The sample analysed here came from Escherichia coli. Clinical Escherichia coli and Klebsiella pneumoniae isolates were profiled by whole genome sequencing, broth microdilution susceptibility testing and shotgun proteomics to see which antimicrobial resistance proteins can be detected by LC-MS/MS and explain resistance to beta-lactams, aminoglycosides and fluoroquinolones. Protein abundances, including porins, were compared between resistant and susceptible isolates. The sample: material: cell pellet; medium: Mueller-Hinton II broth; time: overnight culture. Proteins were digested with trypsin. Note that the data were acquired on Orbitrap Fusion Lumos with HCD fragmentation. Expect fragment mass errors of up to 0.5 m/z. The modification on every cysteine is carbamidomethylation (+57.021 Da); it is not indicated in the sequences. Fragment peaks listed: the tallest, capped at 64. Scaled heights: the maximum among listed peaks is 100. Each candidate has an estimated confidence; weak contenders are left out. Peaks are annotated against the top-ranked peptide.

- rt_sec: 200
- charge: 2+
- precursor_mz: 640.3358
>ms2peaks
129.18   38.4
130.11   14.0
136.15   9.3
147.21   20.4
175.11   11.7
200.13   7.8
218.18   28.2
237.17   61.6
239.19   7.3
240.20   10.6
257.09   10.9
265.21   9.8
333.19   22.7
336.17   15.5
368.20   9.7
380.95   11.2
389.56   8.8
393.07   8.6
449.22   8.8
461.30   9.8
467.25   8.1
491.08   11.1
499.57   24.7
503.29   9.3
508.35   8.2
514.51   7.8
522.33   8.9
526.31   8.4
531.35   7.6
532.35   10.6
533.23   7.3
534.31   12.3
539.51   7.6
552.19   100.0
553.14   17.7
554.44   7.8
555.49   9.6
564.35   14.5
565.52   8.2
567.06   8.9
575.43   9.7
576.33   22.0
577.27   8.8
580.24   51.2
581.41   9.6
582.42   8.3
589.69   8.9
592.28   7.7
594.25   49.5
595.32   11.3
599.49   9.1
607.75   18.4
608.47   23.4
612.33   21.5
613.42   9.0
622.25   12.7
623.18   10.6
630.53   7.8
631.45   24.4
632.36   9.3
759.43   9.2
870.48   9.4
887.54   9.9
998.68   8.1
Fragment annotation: 147.21 (y1 +K); 218.18 (y2 +A); 333.19 (y3 +N[Deamidated]); 461.30 (y4 +K); 532.35 (y5 +A); 759.43 (y7 +QV); 887.54 (y8 +Q); 508.35 (y9(2+) +Q); 265.21 (b2 +TY); 393.07 (b3 +Q); 129.18 (y1-18); 200.13 (y2-18); 514.51 (y5-18); 870.48 (y8-17); 503.29 (b4-18); 237.17 (a2); 136.15 (Y immonium)
Proposed sequence: TYQQQVAKN[Deamidated]AK
P(correct): 0.99
Elemental formula: C55H90N16O19
Calculated monoisotopic mass: 1278.6568 Da
Precursor error: +0.2 ppm
Matched intensity: 28%
Bond coverage: 8 of 10
Source protein: Serine hydroxymethyltransferase (glyA, Q8XA55)
Taxon: Escherichia coli
Measured neutral mass: 1278.657 Da
Order not fixed by the main ion series: T1-Y2, Q5-V6